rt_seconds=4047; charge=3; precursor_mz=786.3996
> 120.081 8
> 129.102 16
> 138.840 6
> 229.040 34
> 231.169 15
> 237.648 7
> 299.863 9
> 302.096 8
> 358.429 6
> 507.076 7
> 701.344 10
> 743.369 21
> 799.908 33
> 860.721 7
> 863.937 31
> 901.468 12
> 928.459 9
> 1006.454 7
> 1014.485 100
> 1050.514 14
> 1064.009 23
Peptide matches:
#1 KEISQDSLAARDGNIQEGDVVL (strong, 90%)
Chemical formula: C98H165N29O38 | Calculated monoisotopic mass: 2356.1870 Da | Error: -4.3 ppm | Explained intensity: 72% | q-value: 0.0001 | Taxon: Homo sapiens | Residues whose order the peaks leave open: K1-E2, I3-D6, S7-L8, A9-N14, G18-D19, V21-L22
Annotated peaks:
mz,ion
231.169,y2
1050.514,y20 2+
701.344,b6
901.468,b8
743.369,b14 2+
799.908,b15 2+
863.937,b16 2+
928.459,b17 2+
1014.485,b19 2+
1064.009,b20 2+
302.096,internal-EGD

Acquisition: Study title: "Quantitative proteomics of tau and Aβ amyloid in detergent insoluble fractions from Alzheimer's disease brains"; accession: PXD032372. Taxonomy: Homo sapiens. Sample conditions: material: frontal cortex; clinical group: Alzheimer's disease. Proteolysis was carried out with Lys-N. Run on Orbitrap Eclipse, fragmented with HCD.